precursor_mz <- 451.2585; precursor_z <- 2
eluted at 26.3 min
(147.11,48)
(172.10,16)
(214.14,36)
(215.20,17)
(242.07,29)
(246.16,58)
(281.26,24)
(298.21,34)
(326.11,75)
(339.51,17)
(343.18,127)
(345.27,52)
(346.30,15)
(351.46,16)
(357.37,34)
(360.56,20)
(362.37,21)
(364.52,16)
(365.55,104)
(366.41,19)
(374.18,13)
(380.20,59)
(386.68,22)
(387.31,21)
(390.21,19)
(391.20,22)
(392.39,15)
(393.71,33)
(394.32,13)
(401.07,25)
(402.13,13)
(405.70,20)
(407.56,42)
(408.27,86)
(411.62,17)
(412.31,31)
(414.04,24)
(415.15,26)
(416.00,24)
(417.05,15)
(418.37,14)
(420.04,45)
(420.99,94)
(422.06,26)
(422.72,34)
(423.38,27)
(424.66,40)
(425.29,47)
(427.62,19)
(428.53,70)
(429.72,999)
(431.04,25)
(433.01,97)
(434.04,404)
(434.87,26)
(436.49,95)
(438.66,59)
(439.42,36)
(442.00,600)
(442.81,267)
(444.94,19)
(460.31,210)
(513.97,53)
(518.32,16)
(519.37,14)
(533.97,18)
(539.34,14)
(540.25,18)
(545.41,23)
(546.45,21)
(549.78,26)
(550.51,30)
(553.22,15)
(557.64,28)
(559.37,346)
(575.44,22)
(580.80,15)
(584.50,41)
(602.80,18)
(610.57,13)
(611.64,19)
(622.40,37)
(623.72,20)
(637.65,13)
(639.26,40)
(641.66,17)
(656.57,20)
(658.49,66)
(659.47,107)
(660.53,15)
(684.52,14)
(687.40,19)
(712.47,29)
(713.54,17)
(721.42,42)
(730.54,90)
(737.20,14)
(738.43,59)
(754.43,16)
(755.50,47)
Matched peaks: y1 at 147.11, y2 at 246.16, y3 at 345.27, y4 at 460.31, y5 at 559.37, y6 at 730.54, b3 at 343.18, b7 at 755.50, y6-H2O at 712.47, b3-NH3 at 326.11, b4-NH3 at 425.29, b7-NH3 at 738.43, prec-H2O²⁺ at 442.00, y6-H2O M+1 at 713.54
Peptide: GNK(carb)VDVVK
Match probability: 85%
Lower-ranked matches: something else [15%]
Formula: C38H68N12O13
Monoisotopic mass: 900.5029 Da
Precursor error: -0.5 ppm
Cleavages seen: 6 of 7
From protein: Dihydrolipoyl dehydrogenase (pdhD, P21880)
Protein positions: 109-116

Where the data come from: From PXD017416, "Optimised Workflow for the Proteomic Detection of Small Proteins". The biological source of the sample is Bacillus subtilis subsp. subtilis str. 168. Sample conditions: strain: 168 trp+; material: cells; extract: Lys-C digest; method: LTQ Orbitrap Elite, CID. The technique used to fragment the peptides was CID. Fragment masses are of low resolution, good to about 0.5 m/z.